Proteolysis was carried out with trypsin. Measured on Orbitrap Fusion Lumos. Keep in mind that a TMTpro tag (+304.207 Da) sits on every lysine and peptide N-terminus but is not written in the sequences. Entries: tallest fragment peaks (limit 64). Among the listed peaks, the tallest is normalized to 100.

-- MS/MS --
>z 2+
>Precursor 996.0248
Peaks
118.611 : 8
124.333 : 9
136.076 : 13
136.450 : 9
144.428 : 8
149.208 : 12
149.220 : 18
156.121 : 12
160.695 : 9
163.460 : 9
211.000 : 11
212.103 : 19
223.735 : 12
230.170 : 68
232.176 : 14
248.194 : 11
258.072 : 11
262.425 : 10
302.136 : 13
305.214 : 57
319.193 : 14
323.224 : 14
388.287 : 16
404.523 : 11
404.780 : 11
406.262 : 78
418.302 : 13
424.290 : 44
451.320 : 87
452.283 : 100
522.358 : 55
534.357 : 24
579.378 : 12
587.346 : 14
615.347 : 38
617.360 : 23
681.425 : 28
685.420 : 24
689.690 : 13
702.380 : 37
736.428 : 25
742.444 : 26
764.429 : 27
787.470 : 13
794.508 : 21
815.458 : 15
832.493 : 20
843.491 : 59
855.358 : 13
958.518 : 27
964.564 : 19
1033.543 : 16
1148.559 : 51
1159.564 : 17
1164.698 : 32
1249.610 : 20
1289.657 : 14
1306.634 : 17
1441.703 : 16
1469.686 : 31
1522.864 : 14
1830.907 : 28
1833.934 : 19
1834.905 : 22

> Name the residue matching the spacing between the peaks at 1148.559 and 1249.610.
The interval measures 101.051 and matches threonine (T), residue mass 101.048.

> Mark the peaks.
136.076 [imm(Y)], 305.214 [cleaved tag], 424.290 [a1], 451.320 [y1], 452.283 [b1], 522.358 [y2], 587.346 [a2], 615.347 [b2], 685.420 [y3], 702.380 [b3], 742.444 [y4], 787.470 [a4], 815.458 [b4], 843.491 [y5], 958.518 [y6], 1033.543 [b5], 1148.559 [b6], 1159.564 [y7-NH3], 1249.610 [b7], 1289.657 [y8], 1306.634 [b8], 1441.703 [a9], 1469.686 [b9]

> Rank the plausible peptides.
1) FYSLW[Dioxidation]DTGYAK, 90%